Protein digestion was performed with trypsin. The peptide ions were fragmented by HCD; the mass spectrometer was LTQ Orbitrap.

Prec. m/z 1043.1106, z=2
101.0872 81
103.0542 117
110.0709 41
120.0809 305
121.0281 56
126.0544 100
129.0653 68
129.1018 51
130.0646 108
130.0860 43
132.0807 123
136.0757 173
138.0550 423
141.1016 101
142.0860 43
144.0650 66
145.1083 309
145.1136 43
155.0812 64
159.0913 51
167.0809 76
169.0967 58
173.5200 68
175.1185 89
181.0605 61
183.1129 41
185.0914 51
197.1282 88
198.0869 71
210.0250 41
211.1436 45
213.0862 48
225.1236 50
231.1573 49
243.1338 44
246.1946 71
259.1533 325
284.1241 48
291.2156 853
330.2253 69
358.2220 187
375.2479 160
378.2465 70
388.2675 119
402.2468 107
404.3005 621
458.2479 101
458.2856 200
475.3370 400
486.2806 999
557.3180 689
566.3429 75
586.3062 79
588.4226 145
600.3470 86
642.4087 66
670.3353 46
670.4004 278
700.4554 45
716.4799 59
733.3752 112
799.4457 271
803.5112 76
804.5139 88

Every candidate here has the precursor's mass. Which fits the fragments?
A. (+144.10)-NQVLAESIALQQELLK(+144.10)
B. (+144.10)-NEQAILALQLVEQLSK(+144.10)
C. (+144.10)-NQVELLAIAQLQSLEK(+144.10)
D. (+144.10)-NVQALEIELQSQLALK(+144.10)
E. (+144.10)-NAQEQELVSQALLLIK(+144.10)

Candidate D: (+144.10)-NVQALEIELQSQLALK(+144.10).

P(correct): 99%
Annotation:
* 145.11 = intact tag
* 225.12 = internal LE-H2O
* 231.16 = a1+
* 243.13 = internal LE
* 259.15 = b1+
* 291.22 = y1+
* 330.23 = a2+
* 358.22 = b2+
* 404.30 = y2+
* 458.29 = a3+
* 475.34 = y3+
* 486.28 = b3+
* 557.32 = b4+
* 588.42 = y4+
* 642.41 = a5+
* 670.40 = b5+
* 716.48 = y5+
* 799.45 = b6+
* 803.51 = y6+